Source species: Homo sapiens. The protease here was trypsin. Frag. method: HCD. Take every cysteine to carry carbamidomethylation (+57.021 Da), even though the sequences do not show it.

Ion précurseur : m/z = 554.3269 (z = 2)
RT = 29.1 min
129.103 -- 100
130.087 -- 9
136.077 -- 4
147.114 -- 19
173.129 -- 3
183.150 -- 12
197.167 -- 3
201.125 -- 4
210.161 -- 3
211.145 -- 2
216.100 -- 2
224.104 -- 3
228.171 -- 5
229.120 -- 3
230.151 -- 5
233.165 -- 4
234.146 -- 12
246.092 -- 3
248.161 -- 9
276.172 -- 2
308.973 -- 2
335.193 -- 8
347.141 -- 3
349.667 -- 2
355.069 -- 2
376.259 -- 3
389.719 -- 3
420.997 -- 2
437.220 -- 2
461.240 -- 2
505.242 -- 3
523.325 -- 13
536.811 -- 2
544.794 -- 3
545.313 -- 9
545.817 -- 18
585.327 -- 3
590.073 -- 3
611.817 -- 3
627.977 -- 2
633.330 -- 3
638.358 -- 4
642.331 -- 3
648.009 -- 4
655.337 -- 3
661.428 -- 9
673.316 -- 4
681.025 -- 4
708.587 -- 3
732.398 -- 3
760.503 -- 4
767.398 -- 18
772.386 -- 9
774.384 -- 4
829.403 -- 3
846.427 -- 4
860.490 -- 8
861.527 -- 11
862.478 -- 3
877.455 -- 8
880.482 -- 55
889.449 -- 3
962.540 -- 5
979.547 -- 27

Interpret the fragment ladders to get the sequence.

From precursor m/z 554.3269 and charge 2+, the neutral mass comes to 1106.639 Da.

Take water plus a proton (19.018) as the start and read the y series from the C-terminus:
y1 147.114: +128.096 = K
y2 248.161: +101.047 = T
y3 376.259: +128.098 = K
y4 523.325: +147.066 = F
y5 638.358: +115.033 = D
y6 767.398: +129.040 = E
y7 880.482: +113.084 = L/I
y8 979.547: +99.065 = V
Last y -> MH+ (whole peptide): 128.10 = K

From the N-terminus, the b series, with one proton (1.007) as its origin:
b2 228.171: +227.164 = a gap, perhaps K + V
b? 585.327: +357.156 = an unresolved gap
b? 732.398: +147.071 = F
b? 860.490: +128.092 = K
How far from the last b ion to MH+ minus water? 229.15 = a gap, perhaps K + T

This spectrum was matched to KVIEDFKTK, which has a computed mass of 1106.634 Da. These steps cannot tell L from I.

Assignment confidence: high, 99%
Annotation:
129.103	y1-H2O
130.087	y1-NH3
147.114	y1
210.161	b2-H2O
211.145	b2-NH3
228.171	b2
230.151	y2-H2O
248.161	y2
276.172	int(FK)
376.259	y3
523.325	y4
545.313	precursor-H2O(2+)
545.817	precursor-NH3(2+)
585.327	b5
638.358	y5
732.398	b6
767.398	y6
860.490	b7
862.478	y7-H2O
880.482	y7
979.547	y8